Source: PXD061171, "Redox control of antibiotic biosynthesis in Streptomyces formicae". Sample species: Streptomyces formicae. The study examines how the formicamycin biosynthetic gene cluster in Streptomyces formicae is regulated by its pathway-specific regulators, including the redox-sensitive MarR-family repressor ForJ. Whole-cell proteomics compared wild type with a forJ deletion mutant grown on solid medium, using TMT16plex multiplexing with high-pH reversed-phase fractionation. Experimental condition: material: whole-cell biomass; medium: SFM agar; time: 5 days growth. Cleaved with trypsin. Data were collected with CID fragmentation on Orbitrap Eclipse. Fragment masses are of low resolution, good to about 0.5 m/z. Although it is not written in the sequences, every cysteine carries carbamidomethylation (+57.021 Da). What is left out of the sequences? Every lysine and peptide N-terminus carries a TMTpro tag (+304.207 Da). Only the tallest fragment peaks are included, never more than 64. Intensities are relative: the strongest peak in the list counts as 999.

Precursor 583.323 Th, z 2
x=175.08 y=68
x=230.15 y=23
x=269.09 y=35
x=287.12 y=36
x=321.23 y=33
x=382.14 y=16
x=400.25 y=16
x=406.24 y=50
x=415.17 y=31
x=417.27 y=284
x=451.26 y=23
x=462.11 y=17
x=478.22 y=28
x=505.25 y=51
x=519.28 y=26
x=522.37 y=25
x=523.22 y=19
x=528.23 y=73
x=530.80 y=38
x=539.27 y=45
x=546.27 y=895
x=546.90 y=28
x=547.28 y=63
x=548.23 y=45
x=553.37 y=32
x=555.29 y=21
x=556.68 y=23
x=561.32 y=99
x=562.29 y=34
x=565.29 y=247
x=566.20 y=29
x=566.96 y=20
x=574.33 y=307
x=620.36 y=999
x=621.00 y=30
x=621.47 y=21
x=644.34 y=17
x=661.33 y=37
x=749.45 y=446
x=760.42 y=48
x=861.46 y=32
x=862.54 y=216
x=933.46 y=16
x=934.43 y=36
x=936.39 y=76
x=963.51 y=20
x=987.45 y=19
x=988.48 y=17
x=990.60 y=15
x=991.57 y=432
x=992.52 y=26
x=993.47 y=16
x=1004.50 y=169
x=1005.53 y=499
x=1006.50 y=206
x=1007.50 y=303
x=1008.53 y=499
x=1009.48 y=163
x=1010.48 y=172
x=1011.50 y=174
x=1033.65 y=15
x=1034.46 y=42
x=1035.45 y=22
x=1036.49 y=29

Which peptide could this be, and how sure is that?
TVDEIER [confident, 99%]

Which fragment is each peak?
620.36 [b3], 546.27 [y4], 749.45 [b4], 991.57 [b6], 574.33 [p-H2O++], 417.27 [y3], 862.54 [b5], 528.23 [y4-H2O], 175.08 [y1], 505.25 [b2], 406.24 [b1], 760.42 [y6], 661.33 [y5], 287.12 [y2-NH3], 992.52 [b6 13C]

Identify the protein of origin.
Diaminopimelate decarboxylase (lysA, A0A291QFJ8), residues 143 to 149.

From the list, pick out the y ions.
y1, y3, y4, y5 and y6.

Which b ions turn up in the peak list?
b1, b2, b3, b4, b5 and b6.